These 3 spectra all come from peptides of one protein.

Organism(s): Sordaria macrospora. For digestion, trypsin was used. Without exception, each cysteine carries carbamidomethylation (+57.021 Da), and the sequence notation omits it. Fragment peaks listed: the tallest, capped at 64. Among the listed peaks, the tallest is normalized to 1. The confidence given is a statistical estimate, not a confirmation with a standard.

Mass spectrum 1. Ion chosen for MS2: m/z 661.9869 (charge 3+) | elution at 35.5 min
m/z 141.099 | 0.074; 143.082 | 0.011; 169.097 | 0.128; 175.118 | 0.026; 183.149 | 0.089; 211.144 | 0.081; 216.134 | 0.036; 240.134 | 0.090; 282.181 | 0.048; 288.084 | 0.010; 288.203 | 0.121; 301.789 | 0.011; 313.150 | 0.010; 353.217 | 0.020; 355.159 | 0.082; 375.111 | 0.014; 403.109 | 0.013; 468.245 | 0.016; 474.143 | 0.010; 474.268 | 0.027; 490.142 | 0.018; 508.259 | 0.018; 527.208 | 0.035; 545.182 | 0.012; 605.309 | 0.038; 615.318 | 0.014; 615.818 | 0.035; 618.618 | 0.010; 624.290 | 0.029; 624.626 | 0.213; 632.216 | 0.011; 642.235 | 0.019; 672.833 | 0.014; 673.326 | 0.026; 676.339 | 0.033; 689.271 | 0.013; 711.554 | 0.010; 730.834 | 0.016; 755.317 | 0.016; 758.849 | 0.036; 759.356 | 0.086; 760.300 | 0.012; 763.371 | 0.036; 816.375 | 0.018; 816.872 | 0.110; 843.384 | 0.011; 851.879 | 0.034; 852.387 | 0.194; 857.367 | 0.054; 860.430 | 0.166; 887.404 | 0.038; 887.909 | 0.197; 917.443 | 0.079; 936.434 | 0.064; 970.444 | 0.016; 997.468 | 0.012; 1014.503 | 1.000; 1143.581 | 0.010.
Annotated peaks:
- 1014.503: y10
- 860.430: y8
- 169.097: int. PA
- 288.203: y2
- 240.134: int. PAA
- 183.149: a2
- 355.159: int. PAAD
- 211.144: b2
- 917.443: y9
- 282.181: b3
- 887.404: y18 2+
- 605.309: y5
- 216.134: int. SK
- 763.371: y7
- 758.849: y15 2+
- 527.208: int. PAADGD
- 851.879: y17 2+
- 676.339: y6
- 624.290: y19 3+
- 474.268: y4
- 175.118: y1
- 353.217: b4
- 816.375: y16 2+
- 468.245: b5
- 970.444: b10
- 755.317: b8
- 672.833: y13 2+
- 615.318: y12 2+
- 375.111: int. GDDS
- 403.109: int. DGDD
- 997.468: y10-NH3
- 843.384: y17-NH3 2+
- 143.082: int. AA
- 313.150: int. GPSA
- 288.084: int. DGD
Assignment: LPAADGDDSKPGPSAMGELR
Conf.: 99%

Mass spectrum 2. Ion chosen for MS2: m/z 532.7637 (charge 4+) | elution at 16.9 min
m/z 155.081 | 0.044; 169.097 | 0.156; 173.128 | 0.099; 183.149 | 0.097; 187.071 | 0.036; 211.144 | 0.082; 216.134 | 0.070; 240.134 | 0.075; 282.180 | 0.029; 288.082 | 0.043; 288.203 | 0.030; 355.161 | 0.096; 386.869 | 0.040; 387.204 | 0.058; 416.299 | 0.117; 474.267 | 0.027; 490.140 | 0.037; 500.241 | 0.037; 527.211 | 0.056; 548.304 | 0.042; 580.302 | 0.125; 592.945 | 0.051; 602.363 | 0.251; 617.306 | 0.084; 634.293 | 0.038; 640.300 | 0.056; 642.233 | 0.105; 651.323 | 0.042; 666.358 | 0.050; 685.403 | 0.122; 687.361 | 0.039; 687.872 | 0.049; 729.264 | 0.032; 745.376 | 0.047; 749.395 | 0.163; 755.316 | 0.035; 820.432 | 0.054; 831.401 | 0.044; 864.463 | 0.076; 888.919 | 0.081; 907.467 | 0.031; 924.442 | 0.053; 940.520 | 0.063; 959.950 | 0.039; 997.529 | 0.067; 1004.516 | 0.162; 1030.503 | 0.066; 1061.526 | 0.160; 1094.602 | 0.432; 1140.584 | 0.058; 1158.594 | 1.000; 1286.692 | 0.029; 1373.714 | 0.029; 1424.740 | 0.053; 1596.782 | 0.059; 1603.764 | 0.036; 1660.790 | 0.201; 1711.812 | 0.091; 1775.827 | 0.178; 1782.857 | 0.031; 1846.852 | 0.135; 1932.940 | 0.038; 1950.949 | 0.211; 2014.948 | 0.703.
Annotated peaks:
- 1158.594: y11
- 2014.948: y20
- 602.363: y5
- 1950.949: y20-CH4SO
- 1660.790: y16
- 1775.827: y17
- 749.395: y6
- 1004.516: y9
- 1061.526: y10
- 169.097: int. PA
- 1846.852: y18
- 416.299: y3
- 183.149: a2
- 355.161: int. PAAD
- 1711.812: y17-CH4SO
- 211.144: b2
- 240.134: int. PAA
- 216.134: int. SK
- 940.520: y9-CH4SO
- 1140.584: y11-H2O
- 387.204: y11 3+ isotope
- 527.211: int. PAADGD
- 640.300: b7
- 820.432: y7
- 1424.740: y14-CH4SO
- 155.081: int. PG
- 288.082: int. DGD
- 386.869: y11 3+
- 687.361: y13 2+
- 187.071: int. AD
- 1603.764: y15
- 755.316: b8
- 907.467: y8
- 1782.857: y18-CH4SO
- 1286.692: y12
- 1373.714: y13
- 282.180: b3
Assignment: LPAADGDDSKPGPSAM[+15.9949]GELRK
Conf.: 99%

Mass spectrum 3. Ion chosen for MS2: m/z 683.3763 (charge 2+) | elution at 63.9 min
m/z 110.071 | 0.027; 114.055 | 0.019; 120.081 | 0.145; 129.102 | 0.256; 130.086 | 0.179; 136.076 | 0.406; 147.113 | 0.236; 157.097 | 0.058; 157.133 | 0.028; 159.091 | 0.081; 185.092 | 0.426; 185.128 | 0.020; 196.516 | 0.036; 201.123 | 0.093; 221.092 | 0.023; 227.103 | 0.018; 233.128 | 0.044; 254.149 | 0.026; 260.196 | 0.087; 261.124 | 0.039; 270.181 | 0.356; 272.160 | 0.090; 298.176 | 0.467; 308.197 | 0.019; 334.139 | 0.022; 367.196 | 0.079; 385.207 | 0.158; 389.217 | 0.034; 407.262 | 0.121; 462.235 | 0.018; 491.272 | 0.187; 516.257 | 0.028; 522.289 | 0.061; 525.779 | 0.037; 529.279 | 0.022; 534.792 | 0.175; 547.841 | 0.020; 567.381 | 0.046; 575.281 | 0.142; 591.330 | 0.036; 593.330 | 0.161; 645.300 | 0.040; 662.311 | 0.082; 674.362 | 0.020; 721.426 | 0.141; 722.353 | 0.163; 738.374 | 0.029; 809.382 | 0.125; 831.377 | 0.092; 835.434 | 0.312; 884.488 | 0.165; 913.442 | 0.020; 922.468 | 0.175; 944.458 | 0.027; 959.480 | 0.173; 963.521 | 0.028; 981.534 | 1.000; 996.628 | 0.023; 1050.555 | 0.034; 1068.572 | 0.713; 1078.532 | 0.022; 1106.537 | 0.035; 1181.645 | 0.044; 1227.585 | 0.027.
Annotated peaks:
- 981.534: y8
- 1068.572: y9
- 298.176: b3
- 185.092: b2
- 136.076: imm. Y
- 270.181: a3
- 129.102: y1-H2O
- 147.113: y1
- 491.272: y8 2+
- 130.086: y1-NH3
- 534.792: y9 2+
- 959.480: b9
- 884.488: y7
- 722.353: int. PYKADF
- 593.330: y5
- 385.207: b4
- 120.081: imm. F
- 575.281: int. PYKAD
- 721.426: y6
- 407.262: y3
- 201.123: int. LS
- 272.160: int. ALS
- 260.196: y2
- 367.196: b4-H2O
- 522.289: y4
- 157.097: a2
- 1181.645: y10
- 233.128: int. PY-CO
- 261.124: int. PY
- 525.779: y9-H2O 2+
- 591.330: y10 2+
- 1106.537: b10
- 1050.555: y9-H2O
- 389.217: int. PYK
- 963.521: y8-H2O
- 157.133: int. AL-CO
- 254.149: int. ALS-H2O
- 334.139: int. ADF
- 185.128: int. AL
- 674.362: p-H2O 2+
- 114.055: b1
- 462.235: int. KADF
Assignment: [+42.0106]-AALSPYKADFLK
Conf.: 99%

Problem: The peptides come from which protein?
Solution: Orotate phosphoribosyltransferase (SMACR_01699, A0A8S9A5H5).

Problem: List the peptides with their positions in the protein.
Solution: AALSPYKADFLK (2-13), LPAADGDDSKPGPSAMGELR (171-190), LPAADGDDSKPGPSAMGELRK (171-191).

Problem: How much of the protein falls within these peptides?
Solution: Coverage 14% (33/233 residues).